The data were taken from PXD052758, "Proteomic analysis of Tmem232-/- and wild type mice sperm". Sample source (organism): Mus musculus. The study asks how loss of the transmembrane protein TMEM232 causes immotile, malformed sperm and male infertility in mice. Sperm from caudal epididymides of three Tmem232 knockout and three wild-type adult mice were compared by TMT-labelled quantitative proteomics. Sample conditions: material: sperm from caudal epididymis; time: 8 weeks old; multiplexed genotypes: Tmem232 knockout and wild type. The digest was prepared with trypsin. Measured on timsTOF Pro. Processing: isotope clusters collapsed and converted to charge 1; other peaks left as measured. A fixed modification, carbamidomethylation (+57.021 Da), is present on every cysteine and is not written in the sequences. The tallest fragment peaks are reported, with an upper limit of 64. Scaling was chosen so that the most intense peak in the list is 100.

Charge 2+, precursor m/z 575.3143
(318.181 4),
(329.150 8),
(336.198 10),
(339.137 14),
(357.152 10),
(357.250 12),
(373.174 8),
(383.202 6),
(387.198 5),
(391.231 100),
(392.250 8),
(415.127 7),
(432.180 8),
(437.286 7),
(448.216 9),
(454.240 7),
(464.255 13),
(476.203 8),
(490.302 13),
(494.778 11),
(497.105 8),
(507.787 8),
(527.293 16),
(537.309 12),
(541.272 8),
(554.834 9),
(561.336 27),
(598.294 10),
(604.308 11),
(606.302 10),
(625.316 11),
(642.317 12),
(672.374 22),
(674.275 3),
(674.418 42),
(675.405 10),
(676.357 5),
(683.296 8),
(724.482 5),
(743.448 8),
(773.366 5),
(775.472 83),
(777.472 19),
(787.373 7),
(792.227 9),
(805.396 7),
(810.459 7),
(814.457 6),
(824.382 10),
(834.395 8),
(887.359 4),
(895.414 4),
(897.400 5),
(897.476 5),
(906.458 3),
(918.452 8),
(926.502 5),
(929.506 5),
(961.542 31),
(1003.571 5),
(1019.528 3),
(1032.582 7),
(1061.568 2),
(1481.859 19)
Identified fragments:
y3: 391.231
y4: 490.302
y5: 561.336
y6: 674.418
y7: 775.472
y8: 961.542
b3-18: 357.152
b6-18: 642.317
Peptide: TSWTLAVPFK [secure]
Modifications: none
Theoretical neutral mass: 1148.6230 Da
Explained intensity: 41%
Organism: Mus musculus
Measured neutral mass: 1148.614 Da
Order not fixed by the main ion series: T1-S2, P8-K10